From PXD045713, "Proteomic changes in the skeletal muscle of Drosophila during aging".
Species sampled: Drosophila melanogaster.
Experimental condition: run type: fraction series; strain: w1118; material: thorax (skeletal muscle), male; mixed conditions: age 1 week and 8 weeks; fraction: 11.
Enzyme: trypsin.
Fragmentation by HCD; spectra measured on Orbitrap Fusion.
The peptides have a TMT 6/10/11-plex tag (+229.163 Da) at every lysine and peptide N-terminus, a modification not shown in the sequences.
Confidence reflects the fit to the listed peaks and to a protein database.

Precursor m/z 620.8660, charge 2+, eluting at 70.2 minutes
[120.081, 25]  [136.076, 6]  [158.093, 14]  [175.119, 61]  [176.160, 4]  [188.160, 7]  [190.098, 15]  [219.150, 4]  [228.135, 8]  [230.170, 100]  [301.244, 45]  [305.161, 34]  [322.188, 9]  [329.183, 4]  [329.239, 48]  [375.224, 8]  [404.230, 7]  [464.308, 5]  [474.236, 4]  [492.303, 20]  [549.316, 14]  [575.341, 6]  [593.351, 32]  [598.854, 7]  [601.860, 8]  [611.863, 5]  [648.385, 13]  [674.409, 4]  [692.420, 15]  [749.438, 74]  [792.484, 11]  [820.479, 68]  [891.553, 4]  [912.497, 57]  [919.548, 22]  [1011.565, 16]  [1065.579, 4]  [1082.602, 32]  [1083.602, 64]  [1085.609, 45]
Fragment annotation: {"120.081": "immonium F", "136.076": "immonium Y", "158.093": "y1-NH3", "175.119": "y1", "228.135": "internal VGA", "230.170": "intact tag", "301.244": "a1", "305.161": "y2-NH3", "322.188": "y2", "329.183": "internal TVGA", "329.239": "b1", "375.224": "y7²⁺", "404.230": "y3-NH3", "464.308": "a2", "492.303": "b2", "549.316": "y5", "575.341": "b3-H2O", "593.351": "b3", "611.863": "precursor-H2O²⁺", "648.385": "y6", "674.409": "b4-H2O", "692.420": "b4", "749.438": "b5", "792.484": "a6", "820.479": "b6", "891.553": "a7", "912.497": "y8", "919.548": "b7"}
Proposed sequence: VYTVGAVFR 0.99
Modified residues: only the fixed ones
Formula: C56[13C]4H94N13[15N]O14
Theoretical neutral mass: 1239.7178 Da
Share of listed intensity explained: 77%
Cleavages seen: 8 of 8
Measured neutral mass: 1239.717 Da